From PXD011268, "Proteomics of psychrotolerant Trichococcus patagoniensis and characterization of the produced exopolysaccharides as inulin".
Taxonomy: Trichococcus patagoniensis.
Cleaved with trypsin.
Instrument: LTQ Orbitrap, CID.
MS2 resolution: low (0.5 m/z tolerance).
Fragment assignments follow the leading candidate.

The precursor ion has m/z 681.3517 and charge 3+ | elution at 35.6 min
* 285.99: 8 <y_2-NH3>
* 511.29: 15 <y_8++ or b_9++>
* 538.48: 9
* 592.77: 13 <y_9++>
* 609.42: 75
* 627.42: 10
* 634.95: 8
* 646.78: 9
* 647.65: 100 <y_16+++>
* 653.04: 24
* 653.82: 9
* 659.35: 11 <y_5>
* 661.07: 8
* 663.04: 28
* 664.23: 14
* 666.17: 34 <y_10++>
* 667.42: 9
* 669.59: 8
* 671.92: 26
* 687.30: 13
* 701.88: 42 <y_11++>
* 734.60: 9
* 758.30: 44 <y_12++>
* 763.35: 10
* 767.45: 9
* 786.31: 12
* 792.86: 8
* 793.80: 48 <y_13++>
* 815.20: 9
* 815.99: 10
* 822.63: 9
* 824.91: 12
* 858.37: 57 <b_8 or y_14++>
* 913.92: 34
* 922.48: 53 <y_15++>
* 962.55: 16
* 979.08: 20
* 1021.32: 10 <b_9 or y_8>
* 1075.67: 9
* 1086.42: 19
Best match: TPQEAIAFYAQYEQVKR (near certain)
PTMs: none | Chemical formula: C93H140N24O28 | Calculated monoisotopic mass: 2041.0269 Da | Precursor mass error: +3.1 ppm | Explained intensity: 50% | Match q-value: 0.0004 | Protein: 1-(5-phosphoribosyl)-5-[(5-phosphoribosylamino)methylideneamino] imidazole-4-carboxamide isomerase (hisA, A0A2T5IDA0) | Residues: 32-48 | Precursor neutral mass: 2041.033 Da | Order not shown by the fragments: Q3-E4, Y9-Y12, E13-R17